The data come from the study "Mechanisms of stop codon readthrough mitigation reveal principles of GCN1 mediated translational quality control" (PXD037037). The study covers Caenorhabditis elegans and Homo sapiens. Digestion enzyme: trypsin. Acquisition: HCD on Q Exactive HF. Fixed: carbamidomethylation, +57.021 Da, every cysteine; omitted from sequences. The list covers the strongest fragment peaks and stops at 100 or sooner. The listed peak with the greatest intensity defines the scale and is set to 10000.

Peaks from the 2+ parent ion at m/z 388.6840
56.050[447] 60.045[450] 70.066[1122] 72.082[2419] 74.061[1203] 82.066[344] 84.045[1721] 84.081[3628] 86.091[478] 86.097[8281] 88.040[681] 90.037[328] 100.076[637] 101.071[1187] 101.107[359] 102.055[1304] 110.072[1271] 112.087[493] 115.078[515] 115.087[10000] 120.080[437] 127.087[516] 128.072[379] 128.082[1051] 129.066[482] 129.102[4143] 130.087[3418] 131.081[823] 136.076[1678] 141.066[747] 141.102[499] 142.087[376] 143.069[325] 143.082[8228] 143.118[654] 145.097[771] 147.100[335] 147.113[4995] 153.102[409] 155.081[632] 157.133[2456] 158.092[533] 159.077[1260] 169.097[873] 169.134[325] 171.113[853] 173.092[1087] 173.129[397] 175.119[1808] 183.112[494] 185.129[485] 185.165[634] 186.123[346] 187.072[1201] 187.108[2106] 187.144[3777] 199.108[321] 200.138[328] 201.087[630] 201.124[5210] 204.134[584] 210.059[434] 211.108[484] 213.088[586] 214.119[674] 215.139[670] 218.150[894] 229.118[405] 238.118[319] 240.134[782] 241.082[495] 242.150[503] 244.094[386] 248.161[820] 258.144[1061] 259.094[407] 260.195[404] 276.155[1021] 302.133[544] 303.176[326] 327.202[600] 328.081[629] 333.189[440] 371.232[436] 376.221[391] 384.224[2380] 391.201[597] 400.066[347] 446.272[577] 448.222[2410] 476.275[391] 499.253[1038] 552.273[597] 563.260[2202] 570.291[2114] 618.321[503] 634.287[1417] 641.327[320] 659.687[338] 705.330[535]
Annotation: y1 +K (147.113) | y3 +PM[+15.9949] (391.201) | y4 +G (448.222) | y6 +AD (634.287) | y7 +A (705.330) | b2 +AA (143.082) | b3 +A (214.119) | y1-H2O (129.102) | y1-NH3 (130.087) | y3-CH4SO (327.202) | y4-CH4SO (384.224) | y5-CH4SO (499.253) | y6-CH4SO (570.291) | y7-CH4SO (641.327) | a2 (115.087) | a3 (186.123) | int(ADG) (244.094) | immonium P (70.066) | immonium K-NH3 (84.081) | immonium D (88.040) | immonium K (101.107)
ID: AAADGPM[+15.9949]K
Conf.: 0.99
Modified residues: oxidation on M7
Chemical formula: C31H53N9O12S
Calculated mass: 775.3534 Da
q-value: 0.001